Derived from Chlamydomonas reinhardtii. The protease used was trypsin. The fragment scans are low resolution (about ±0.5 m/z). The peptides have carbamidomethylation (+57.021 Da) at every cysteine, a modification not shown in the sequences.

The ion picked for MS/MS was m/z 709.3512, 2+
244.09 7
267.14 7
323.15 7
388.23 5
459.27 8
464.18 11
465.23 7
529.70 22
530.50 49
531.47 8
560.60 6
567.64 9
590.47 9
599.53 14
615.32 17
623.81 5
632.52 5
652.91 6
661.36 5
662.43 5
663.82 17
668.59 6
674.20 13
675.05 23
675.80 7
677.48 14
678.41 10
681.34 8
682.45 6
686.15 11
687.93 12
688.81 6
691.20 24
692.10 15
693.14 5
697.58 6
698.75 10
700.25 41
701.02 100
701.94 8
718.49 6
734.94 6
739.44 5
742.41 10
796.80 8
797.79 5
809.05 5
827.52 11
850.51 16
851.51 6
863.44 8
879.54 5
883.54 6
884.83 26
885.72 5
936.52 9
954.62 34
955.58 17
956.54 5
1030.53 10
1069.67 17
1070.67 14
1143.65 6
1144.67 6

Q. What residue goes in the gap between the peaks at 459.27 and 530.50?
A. It works out to 71.23, which fits alanine (A) (residue mass 71.04).

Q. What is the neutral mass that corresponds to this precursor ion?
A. Neutral mass: 1416.688 Da; formula: (m/z − 1.00728) × 2.

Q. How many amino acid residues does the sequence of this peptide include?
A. 14 residues in total.

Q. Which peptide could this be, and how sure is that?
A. GYQDPAANAAAIQK (firm)

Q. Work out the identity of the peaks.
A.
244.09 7 none
267.14 7 none
323.15 7 none
388.23 5 y3
459.27 8 y4
464.18 11 b4
465.23 7 none
529.70 22 none
530.50 49 y5
531.47 8 y5 13C
560.60 6 none
567.64 9 none
590.47 9 none
599.53 14 y12^2
615.32 17 b6-17
623.81 5 none
632.52 5 none
652.91 6 none
661.36 5 none
662.43 5 none
663.82 17 none
668.59 6 none
674.20 13 none
675.05 23 none
675.80 7 none
677.48 14 none
678.41 10 none
681.34 8 none
682.45 6 none
686.15 11 none
687.93 12 none
688.81 6 none
691.20 24 none
692.10 15 none
693.14 5 none
697.58 6 none
698.75 10 none
700.25 41 prec-18^2
701.02 100 none
701.94 8 none
718.49 6 none
734.94 6 none
739.44 5 none
742.41 10 none
796.80 8 none
797.79 5 none
809.05 5 none
827.52 11 none
850.51 16 none
851.51 6 none
863.44 8 none
879.54 5 none
883.54 6 none
884.83 26 none
885.72 5 none
936.52 9 none
954.62 34 y10
955.58 17 y10 13C
956.54 5 none
1030.53 10 b11
1069.67 17 y11
1070.67 14 y11 13C
1143.65 6 b12
1144.67 6 none

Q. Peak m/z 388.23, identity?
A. The peak at m/z 388.23 belongs to y3, i.e. the last 3 residues (IQK), charge 1+.

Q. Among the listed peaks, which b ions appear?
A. b4, b11 and b12.

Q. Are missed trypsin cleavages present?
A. No missed sites.

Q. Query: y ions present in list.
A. y3, y4, y5, y10, y11 and y12.